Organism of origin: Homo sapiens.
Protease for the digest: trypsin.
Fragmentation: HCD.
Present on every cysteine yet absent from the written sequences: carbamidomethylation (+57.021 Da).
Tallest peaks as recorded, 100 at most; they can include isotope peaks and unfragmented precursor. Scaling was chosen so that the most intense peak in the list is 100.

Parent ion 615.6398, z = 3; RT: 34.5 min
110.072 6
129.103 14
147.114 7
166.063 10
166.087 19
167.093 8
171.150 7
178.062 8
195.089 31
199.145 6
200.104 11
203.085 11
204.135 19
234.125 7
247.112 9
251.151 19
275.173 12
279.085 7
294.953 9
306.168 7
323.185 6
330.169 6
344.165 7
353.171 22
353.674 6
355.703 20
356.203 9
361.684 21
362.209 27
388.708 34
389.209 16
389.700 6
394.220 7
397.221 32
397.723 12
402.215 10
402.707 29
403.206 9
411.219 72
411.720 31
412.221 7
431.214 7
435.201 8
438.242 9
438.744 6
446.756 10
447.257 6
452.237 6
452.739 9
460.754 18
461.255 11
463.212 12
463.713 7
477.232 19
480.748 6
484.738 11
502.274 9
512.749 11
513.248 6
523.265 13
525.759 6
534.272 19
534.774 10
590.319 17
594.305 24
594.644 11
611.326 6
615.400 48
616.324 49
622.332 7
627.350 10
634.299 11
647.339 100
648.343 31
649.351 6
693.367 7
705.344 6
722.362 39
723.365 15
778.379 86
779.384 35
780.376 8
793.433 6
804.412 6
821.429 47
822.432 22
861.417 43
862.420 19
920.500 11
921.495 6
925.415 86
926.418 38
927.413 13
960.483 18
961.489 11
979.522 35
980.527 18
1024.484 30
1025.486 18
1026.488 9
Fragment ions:
mz,ion
147.114,y1 +K
204.135,y2 +G
275.173,y3 +A
362.209,y4 +S
477.232,y5 +D
590.319,y6 +L
647.339,y7 +G
778.379,y8 +M
925.415,y9 +M(ox)
463.212,y9++
1024.484,y10 +V
512.749,y10++
195.089,b2 +GH
323.185,b3 +K
394.220,b4 +A
523.265,b5 +E
594.305,b6 +A
722.362,b7 +Q
361.684,b7++
821.429,b8 +V
411.219,b8++
920.500,b9 +V
460.754,b9++
534.272,b10++ +M(ox)
129.103,y1-H2O
861.417,y9-CH4SO
431.214,y9-CH4SO++
960.483,y10-CH4SO
480.748,y10-CH4SO++
353.171,b7-NH3++
804.412,b8-NH3
402.215,b8-H2O++
402.707,b8-NH3++
452.237,b9-NH3++
525.759,b10-NH3++
167.093,a2
793.433,a8
171.150,int VV-CO
199.145,int VV
200.104,int AQ
247.112,int VM(ox)
279.085,int M(ox)M
110.072,H immonium
353.674,b7-NH3++ M+1
403.206,b8-NH3++ M+1
411.720,b8++ M+1
412.221,b8++ M+2
461.255,b9++ M+1
463.713,y9++ M+1
513.248,y10++ M+1
534.774,b10++ M+1
648.343,y7 M+1
649.351,y7 M+2
723.365,b7 M+1
779.384,y8 M+1
822.432,b8 M+1
862.420,y9-CH4SO M+1
921.495,b9 M+1
926.418,y9 M+1
927.413,y9 M+2
961.489,y10-CH4SO M+1
1025.486,y10 M+1
1026.488,y10 M+2
Rank 1: GHKAEAQVVM(ox)MGLDSAGK (0.99)
Explained intensity: 71%; Bond coverage: 16 of 17; Observed mass: 1843.898 Da